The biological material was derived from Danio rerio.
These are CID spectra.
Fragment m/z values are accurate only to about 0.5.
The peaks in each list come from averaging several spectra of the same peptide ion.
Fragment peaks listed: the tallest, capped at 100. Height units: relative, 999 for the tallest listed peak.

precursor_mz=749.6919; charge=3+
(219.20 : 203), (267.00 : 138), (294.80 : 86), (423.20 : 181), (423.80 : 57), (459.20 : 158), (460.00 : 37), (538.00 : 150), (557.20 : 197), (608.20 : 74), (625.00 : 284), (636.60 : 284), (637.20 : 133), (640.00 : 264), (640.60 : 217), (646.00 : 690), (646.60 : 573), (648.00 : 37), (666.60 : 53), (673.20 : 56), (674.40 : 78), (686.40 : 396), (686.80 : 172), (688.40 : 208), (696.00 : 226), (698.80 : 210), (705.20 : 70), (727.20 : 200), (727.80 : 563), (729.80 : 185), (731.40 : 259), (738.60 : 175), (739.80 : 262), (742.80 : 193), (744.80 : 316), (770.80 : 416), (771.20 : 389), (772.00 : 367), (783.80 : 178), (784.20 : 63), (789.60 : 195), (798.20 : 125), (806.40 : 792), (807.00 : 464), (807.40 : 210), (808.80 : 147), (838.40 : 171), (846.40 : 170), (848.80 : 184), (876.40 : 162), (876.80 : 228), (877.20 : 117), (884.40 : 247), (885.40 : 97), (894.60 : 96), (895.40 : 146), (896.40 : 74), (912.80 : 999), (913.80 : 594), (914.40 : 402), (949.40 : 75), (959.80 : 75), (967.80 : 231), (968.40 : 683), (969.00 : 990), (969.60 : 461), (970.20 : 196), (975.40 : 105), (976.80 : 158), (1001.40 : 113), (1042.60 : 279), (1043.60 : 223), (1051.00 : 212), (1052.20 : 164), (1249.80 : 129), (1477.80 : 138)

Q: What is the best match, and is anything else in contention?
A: YMQGGVASGFHHVSTNDVNVK
Chance of being right: 99%

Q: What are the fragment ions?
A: 912.80 -> y18++; 806.40 -> y15++; 727.80 -> y13++; 770.80 -> y14++; 686.40 -> b13++; 884.40 -> y17++; 1051.00 -> b20++; 698.80 -> y12++; 688.40 -> y6; 557.20 -> y10++ or y5-NH3; 789.60 -> y7; 729.80 -> b14++; 423.20 -> b3; 876.40 -> y8; 976.80 -> y19++; 459.20 -> y4; 267.00 -> a2; 637.20 -> b12++; 1249.80 -> y11; 1001.40 -> b19++; 975.40 -> y9; 608.20 -> a6